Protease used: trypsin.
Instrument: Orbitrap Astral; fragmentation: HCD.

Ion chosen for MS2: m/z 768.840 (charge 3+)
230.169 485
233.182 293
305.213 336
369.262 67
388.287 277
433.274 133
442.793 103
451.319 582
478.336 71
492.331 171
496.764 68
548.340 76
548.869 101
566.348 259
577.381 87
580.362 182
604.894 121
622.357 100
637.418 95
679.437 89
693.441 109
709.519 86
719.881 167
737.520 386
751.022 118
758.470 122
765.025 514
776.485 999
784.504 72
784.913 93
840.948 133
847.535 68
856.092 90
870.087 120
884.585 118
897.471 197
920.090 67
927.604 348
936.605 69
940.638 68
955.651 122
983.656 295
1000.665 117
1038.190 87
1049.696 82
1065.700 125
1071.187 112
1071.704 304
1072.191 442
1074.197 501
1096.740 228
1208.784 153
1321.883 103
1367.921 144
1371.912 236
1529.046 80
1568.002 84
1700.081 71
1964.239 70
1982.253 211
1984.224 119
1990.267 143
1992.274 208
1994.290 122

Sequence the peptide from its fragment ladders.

The neutral mass is 2303.498 Da for the 3+ precursor at m/z 768.840.

The y-ion series, read from the C-terminus, with a start of 19.018 (water plus a proton):
y1 451.319: +432.301 = K(+304.21)
y2 566.348: +115.029 = D
y3 679.437: +113.089 = L/I
y4 776.485: +97.048 = P
y5 1208.784: +432.299 = K(+304.21)
y6 1321.883: +113.099 = L/I
y8 1568.002: +246.119 = a gap that could be F + V, or M(+15.99) + V
Step from the last y ion to MH+: 736.50 = K(+304.21) with the terminal +304.21

From the N-terminus, the b series, with one proton (1.007) as its origin:
b1 737.520: +736.513 = K(+304.21) with the terminal +304.21
b2 884.585: +147.065 = F
b3 983.656: +99.071 = V
b4 1096.740: +113.084 = L/I
b5 1529.046: +432.306 = K(+304.21)

It matches [TMTpro]-K[TMTpro]FVIK[TMTpro]PIDK[TMTpro], which is 2303.509 Da by calculation. Caveat: nothing in these steps tells L from I.

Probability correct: 99%
Fragment assignments: {"451.319": "y1", "566.348": "y2", "679.437": "y3", "776.485": "y4", "1208.784": "y5", "604.894": "y5^2+", "1321.883": "y6", "1568.002": "y8", "784.504": "y8^2+", "737.520": "b1", "369.262": "b1^2+", "884.585": "b2", "442.793": "b2^2+", "983.656": "b3", "492.331": "b3^2+", "1096.740": "b4", "548.869": "b4^2+", "1529.046": "b5", "765.025": "b5^2+", "870.087": "b7^2+", "927.604": "b8^2+", "548.340": "y2-H2O", "758.470": "y4-H2O", "709.519": "a1", "955.651": "a3", "305.213": "intact tag"}